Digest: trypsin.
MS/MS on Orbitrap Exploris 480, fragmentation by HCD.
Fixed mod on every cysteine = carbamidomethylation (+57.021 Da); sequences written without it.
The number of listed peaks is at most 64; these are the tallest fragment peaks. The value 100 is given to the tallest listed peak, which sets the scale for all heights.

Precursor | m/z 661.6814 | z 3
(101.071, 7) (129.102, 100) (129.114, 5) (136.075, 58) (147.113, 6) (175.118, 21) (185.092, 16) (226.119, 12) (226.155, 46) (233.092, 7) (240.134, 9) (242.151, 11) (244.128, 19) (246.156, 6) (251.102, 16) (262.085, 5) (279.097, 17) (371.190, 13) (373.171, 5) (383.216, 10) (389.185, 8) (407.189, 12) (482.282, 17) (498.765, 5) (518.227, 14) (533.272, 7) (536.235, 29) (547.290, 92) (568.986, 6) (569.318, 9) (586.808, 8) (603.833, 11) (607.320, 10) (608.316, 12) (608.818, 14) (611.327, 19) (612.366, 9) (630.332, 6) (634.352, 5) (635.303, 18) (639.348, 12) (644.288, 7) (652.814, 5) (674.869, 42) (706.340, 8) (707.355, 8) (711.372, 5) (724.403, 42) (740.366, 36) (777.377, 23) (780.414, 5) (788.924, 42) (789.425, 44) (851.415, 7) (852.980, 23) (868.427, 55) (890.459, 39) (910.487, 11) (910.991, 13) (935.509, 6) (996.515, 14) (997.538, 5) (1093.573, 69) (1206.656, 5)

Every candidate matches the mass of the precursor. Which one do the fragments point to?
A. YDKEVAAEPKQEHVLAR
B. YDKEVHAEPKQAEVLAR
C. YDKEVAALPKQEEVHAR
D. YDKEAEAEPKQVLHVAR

YDKEVAALPKQEEVHAR (C). Counting the matched b and y ions gives 16 for A, 11 for B, 25 for C and 10 for D.

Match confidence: 99%
Peak identities:
Q immonium 101.07
R immonium 129.11
Y immonium 136.08
y1 175.12
internal-PK 226.16
internal-VAA 242.15
internal-DK 244.13
y2 246.16
a2 251.10
b2 279.10
internal-EVAA 371.19
internal-DKE 373.17
y3 383.22
b3-H2O 389.19
b3 407.19
y4 482.28
y8++ 498.77
b4-H2O 518.23
b4 536.24
y9++ 547.29
y15+++ 568.99
y15+++ 13C 569.32
y10++ 603.83
y5 611.33
b5 635.30
y11++ 639.35
y12++ 674.87
b6 706.34
y13++ 724.40
y6 740.37
b7 777.38
y14-NH3++ 780.41
y14++ 788.92
y14++ 13C 789.43
y7 868.43
b8 890.46
y16++ 910.49
y16++ 13C 910.99
y8 996.52
y9 1093.57
y10 1206.66